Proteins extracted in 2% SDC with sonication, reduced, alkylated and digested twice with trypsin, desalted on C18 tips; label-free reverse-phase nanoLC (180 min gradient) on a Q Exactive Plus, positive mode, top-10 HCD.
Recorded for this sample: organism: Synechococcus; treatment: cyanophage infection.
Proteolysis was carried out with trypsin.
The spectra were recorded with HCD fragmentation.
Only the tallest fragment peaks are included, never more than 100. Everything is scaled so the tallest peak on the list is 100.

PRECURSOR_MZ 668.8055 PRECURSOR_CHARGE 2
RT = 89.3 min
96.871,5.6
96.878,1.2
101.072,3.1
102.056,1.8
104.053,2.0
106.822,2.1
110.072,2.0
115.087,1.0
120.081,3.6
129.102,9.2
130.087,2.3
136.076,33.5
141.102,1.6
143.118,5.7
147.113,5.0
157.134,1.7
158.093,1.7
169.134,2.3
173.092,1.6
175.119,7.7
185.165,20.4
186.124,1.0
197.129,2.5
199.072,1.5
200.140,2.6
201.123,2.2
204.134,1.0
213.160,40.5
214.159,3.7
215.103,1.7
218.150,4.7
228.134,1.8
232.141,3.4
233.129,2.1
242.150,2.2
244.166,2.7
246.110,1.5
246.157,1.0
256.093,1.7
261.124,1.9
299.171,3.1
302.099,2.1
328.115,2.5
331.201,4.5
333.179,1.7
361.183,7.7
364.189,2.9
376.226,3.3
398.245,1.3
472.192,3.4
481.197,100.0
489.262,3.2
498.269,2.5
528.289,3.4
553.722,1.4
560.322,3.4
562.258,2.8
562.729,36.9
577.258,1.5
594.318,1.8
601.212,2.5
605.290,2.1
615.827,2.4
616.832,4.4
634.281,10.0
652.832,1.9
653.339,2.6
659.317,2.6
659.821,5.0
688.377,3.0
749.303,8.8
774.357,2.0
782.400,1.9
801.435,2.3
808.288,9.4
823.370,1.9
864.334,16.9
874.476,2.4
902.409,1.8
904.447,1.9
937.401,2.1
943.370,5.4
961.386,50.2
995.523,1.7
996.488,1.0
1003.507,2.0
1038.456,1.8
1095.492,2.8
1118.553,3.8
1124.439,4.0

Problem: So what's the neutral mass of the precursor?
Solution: 1335.596 Da. Working: subtract the proton mass 1.00728 from the m/z, then multiply by 2.

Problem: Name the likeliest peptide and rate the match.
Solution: VLYPN(deam)DGTDEGR
Match probability: 99%
Other candidates: nothing close

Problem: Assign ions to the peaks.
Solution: imm E 102.06, imm Y 136.08, y1-NH3 158.09, y1 175.12, a2 185.17, b2 213.16, y2 232.14, internal-YP-CO 233.13, internal-YP 261.12, internal-DEG 302.10, internal-PN(deam)D 328.12, y3 361.18, b3 376.23, y9-H2O++ 472.19, y9++ 481.20, y10-H2O++ 553.72, y10++ 562.73, y5 577.26, internal-PN(deam)DGTD 601.21, y6 634.28, y7 749.30, y8 864.33, y9-H2O 943.37, y9 961.39

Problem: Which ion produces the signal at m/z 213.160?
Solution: Identity of m/z 213.160: b2 - the first 2 residues (VL), charge 1+.

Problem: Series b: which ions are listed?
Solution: b2 and b3.

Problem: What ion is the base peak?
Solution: mz=481.197; ion=y9++; description=the last 9 residues (PNDGTDEGR), charge 2+